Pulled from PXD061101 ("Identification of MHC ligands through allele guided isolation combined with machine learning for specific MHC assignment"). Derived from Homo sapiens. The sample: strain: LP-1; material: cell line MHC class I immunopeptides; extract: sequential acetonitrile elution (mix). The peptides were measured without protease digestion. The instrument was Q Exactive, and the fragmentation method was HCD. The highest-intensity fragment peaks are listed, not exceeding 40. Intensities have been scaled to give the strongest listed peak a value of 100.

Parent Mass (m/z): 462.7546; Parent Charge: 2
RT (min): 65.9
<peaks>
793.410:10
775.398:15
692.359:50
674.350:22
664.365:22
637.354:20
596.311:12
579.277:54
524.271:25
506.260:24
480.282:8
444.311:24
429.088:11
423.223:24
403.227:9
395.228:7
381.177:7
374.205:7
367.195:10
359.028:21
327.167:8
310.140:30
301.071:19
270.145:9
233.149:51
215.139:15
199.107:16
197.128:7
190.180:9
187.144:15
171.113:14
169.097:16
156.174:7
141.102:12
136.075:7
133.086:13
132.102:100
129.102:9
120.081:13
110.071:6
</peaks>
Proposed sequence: TPAPPDLTL - very strong, 99%
Mods: none; Calculated mass: 923.4964 Da; Mass error: -1.9 ppm; Matched intensity: 69%; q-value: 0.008; Protein match: Protein-glucosylgalactosylhydroxylysine glucosidase (PGGHG, Q32M88); Measured neutral mass: 923.495 Da; Residues the ladder does not order: T1-P2, P5-D6
Peaks accounted for:
132.102,y1
233.149,y2
199.107,b2
270.145,b3
367.195,b4
579.277,b6
692.359,b7
793.410,b8
215.139,y2-18
637.354,y6-18
674.350,b7-18
775.398,b8-18
171.113,a2
664.365,a7
141.102,internal-PA-28
169.097,internal-PA
310.140,internal-PPD
381.177,internal-APPD
423.223,internal-PPDL
524.271,internal-PPDLT